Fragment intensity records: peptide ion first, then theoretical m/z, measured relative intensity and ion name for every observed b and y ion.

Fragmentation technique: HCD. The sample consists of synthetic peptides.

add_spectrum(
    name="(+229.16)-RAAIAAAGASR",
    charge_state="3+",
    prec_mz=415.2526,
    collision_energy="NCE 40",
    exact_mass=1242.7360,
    mass=[461.247,390.210,456.285,532.284,175.119,392.256,603.321,356.737,264.676,427.774,193.639,321.218,528.346,229.158,641.430,712.467,333.188,262.151,457.308,783.504,491.803,716.405,386.271,911.562,858.479,787.442,231.127,854.541],
    i=[100,96,79,77,72,67,67,56,54,51,42,28,26,20,17,16,13,12,11,11,10,10,9,9,8,6,2,2],
    annotation=["y5+","y4+","b8++","y6+","y1+","b6++","y7+","b5++","b3++","b7++","b1++","b4++","b3+","b2++","b4+","b5+","y3+","y2+","b2+","b6+","b9++","y8+","b1+","b8+","y10+","y9+","y5++","b7+"]
)

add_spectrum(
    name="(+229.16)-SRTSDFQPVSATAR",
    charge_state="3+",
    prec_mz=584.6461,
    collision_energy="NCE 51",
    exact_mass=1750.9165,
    mass=[388.709,175.119,776.410,505.273,526.272,701.394,317.202,246.156,462.243,604.341,237.155,418.241,331.195,347.204,923.478,574.799,661.383,287.679,1051.537,473.303,976.521,624.333],
    i=[100,64,30,28,26,24,21,18,13,13,10,9,6,6,5,4,4,3,3,2,2,1],
    annotation=["b5++","y1+","b5+","y5+","b7++","y7+","b1+","y2+","b6++","y6+","b2++","y4+","b4++","y3+","b6+","b8++","b4+","b3++","b7+","b2+","y9+","b9++"]
)

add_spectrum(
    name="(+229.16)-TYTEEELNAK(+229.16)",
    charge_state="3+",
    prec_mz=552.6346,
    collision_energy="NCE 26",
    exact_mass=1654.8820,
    mass=[561.356,447.313,376.276,494.281,674.440,724.371,803.482,595.329,853.414,281.182,531.287,932.525,337.724],
    i=[100,54,42,30,23,14,11,10,4,3,3,3,2],
    annotation=["y3+","y2+","y1+","b2+","y4+","b4+","y5+","b3+","b5+","y3++","y7++","y6+","y4++"]
)